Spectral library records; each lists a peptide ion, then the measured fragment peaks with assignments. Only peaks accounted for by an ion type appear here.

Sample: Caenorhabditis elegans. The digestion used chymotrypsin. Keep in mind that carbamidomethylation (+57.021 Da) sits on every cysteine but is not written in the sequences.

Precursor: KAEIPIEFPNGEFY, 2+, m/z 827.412
136.076 19 [immonium Y]
182.081 39 [y1]
183.149 39 [int(IP-CO)]
200.140 21 [b2]
211.144 28 [int(IP)]
212.103 48 [int(PN)]
269.125 29 [int(PNG)]
301.116 15 [int(NGE)]
311.171 17 [b3-H2O]
329.150 64 [y2]
329.183 25 [b3]
340.187 69 [int(EIP)]
398.168 69 [int(PNGE)]
414.271 44 [a4]
442.267 100 [b4]
487.256 45 [int(PIEF)]
539.318 22 [b5]
545.236 42 [int(PNGEF)]
652.405 24 [b6]
726.312 56 [y6]
781.446 36 [b7]
900.519 14 [a8]
928.515 61 [b8]
1325.679 32 [b12]
Estimated probability: 0.98